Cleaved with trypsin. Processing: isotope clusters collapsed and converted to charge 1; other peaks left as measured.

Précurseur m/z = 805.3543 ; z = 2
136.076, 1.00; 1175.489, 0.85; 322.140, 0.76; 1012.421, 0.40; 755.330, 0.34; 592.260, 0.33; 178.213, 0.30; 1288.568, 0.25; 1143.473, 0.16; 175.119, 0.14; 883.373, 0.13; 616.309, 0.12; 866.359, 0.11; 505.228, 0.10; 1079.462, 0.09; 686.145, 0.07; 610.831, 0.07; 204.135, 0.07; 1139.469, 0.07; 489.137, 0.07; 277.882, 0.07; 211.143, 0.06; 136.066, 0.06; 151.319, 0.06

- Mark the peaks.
    204.14 y2 +GK
  505.23 y5 +GED
  592.26 y6 +S
  755.33 y7 +Y
  883.37 y8 +Q
  1012.42 y9 +E
  1175.49 y10 +Y
  1288.57 y11 +L
  322.14 b3 +TGY
  866.36 y8-NH3
  136.08 Imm-Y

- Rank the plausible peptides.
  TGYLYEQYSGEDGK
Match confidence: 99%
Also possible: nothing close

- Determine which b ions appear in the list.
  b3.

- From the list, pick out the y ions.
  y2, y5, y6, y7, y8, y9, y10 and y11.

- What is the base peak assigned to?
  The peak at m/z 136.076 is assigned to Imm-Y, which represents the immonium ion of tyrosine.